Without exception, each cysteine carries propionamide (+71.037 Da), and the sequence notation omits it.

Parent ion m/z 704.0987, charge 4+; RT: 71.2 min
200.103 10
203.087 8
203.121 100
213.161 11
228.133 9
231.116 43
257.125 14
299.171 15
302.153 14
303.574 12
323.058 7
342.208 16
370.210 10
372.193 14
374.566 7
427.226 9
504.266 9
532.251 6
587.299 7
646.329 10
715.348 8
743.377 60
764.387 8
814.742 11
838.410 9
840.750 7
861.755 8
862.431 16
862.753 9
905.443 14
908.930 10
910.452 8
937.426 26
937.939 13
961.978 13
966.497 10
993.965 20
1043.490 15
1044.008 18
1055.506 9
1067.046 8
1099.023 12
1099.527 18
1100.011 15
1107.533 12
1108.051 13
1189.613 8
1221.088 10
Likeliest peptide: VMAAGGLQVLGHMHQEVYQIM[Oxidation]DEIK
Posterior probability: 98%
Modifications: oxidation on M21 | Chemical formula: C122H197N33O37S3 | Monoisotopic mass: 2812.3710 Da | Bond coverage: 12 of 24 | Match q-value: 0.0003 | From protein: Alanine--glyoxylate aminotransferase (AGXT, A7MBF1) | Measured neutral mass: 2812.366 Da | Order taken from the database: G5-L7, H12-V17, Y18-Q19, I20-M21, D22-K25
Interpreted peaks: 504.266 = y4, 764.387 = y6 +IM[Oxidation], 1055.506 = y8 +YQ, 908.930 = y14^2, 937.426 = y15^2 +G, 993.965 = y16^2 +L, 1043.490 = y17^2 +V, 1107.533 = y18^2 +Q, 1221.088 = y21^2 +GGL, 861.755 = y23^3 +AA, 905.443 = y24^3 +M, 231.116 = b2 +VM, 302.153 = b3 +A, 587.299 = y5-CH4SO, 961.978 = y16-CH4SO^2, 1099.023 = y18-NH3^2, 203.121 = a2, 200.103 = int AAG, 213.161 = int VL, 228.133 = int QV, 257.125 = int AAGG, 299.171 = int GLQ, 1099.527 = y18-NH3^2 iso1

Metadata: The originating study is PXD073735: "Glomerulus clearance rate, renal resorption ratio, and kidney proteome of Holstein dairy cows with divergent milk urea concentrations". The material is from Bos taurus. Recorded for this sample: strain: German Holstein; material: kidney cortex and medulla; medium: total mixed ration, 15% crude protein. Protein cleavage by trypsin. Instrument of acquisition: Q Exactive HF.